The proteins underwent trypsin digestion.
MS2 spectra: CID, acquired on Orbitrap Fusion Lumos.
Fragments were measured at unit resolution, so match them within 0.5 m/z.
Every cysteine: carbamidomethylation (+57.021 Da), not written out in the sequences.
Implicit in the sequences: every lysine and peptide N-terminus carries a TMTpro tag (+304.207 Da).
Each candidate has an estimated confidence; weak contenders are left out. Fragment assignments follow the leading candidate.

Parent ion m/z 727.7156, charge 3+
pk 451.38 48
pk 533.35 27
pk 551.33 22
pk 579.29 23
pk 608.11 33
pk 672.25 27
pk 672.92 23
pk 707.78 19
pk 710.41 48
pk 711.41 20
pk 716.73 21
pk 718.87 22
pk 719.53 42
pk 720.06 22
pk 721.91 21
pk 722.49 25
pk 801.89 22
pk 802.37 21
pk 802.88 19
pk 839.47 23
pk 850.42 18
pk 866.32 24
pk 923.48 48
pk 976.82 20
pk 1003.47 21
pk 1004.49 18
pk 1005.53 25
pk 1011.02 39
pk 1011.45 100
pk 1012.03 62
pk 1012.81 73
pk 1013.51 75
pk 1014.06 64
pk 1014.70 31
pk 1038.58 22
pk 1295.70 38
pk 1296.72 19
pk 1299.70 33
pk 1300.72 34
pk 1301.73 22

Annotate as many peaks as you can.
y1 +K	451.38
y2 +Q	579.29
y3 +M	710.41
y4 +E	839.47
b4	850.42
b7^2 +LHN	608.11
b8^2 +Q	672.25
b10^2 +EM	801.89
b11^2 +Q	866.32
y3 M+1	711.41

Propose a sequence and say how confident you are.
RMEELHNQEMQK [0.98]

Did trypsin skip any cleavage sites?
1, after R1.